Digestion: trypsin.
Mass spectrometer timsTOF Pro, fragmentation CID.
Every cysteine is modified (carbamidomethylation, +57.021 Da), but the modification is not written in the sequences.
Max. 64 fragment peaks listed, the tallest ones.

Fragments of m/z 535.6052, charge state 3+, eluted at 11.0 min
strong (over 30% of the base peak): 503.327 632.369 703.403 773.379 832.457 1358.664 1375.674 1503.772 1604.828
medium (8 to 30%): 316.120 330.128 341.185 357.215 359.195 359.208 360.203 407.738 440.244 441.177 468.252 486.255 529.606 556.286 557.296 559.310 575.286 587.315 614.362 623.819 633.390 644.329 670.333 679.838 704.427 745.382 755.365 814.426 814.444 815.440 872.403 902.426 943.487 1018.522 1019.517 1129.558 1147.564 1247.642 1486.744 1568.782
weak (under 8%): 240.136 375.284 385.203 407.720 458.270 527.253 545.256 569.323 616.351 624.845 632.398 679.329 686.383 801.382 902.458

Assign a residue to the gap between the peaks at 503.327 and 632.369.
Measured gap 129.042 versus residue mass 129.043: a match to glutamate (E).

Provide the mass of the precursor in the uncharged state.
1603.794 Da, from (m/z − 1.00728) × 3.

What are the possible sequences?
TKEVEGEEAEEKVK
Certainty: very high, 99%

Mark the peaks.
y6 = 703.40 | precursor = 1604.83 | y7 = 832.46 | y5 = 632.37 | y4 = 503.33 | y13 = 1503.77 | b7 = 773.38 | y12 = 1375.67 | y12-NH3 = 1358.66 | b6 = 644.33 | y10 = 1147.56 | y10-H2O = 1129.56 | b5 = 587.32 | y11++ = 623.82 | b8 = 902.43 | y7-NH3 = 815.44 | y7-H2O = 814.44 | b7-H2O = 755.37 | b3-H2O = 341.19 | y12-NH3++ = 679.84 | precursor-H2O+++ = 529.61 | y13-NH3 = 1486.74 | y5-H2O = 614.36 | y9 = 1018.52 | internal EGE = 316.12 | y8-H2O = 943.49 | a7 = 745.38 | b3 = 359.20 | y7-H2O++ = 407.72 | y6-NH3 = 686.38 | b4 = 458.27 | y12-H2O++ = 679.33

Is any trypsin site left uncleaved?
Yes; the enzyme missed 2, after K2 and K12.

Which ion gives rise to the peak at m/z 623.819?
Ion: y11++. m/z: 623.819. Corresponds to the last 11 residues (VEGEEAEEKVK), charge 2+.

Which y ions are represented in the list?
y4, y5, y6, y7, y9, y10, y11, y12 and y13.

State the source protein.
H/ACA ribonucleoprotein complex subunit 4 (CBF5, Q9LD90), residues 461 to 474; it is shared, with other genes numbering 2.